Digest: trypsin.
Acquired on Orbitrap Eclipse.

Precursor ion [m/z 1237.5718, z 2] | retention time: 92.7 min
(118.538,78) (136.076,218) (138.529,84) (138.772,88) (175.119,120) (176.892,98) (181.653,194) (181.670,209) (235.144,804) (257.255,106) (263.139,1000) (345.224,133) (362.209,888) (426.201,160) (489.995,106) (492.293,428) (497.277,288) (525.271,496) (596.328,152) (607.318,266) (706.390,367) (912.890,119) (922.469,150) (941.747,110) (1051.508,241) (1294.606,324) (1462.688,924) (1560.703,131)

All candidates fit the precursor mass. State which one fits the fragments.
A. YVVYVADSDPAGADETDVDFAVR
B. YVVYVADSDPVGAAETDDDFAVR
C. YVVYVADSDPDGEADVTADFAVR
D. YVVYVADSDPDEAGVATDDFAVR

YVVYVADSDPAGADETDVDFAVR (A).

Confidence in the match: near certain, 99%
Labelled peaks:
- 175.119: y1 +R
- 345.224: y3 +AV
- 492.293: y4 +F
- 607.318: y5 +D
- 706.390: y6 +V
- 922.469: y8 +TD
- 1051.508: y9 +E
- 1294.606: y12 +GAD
- 1462.688: y14 +PA
- 263.139: b2 +YV
- 362.209: b3 +V
- 525.271: b4 +Y
- 235.144: a2
- 497.277: a4
- 136.076: imm. Y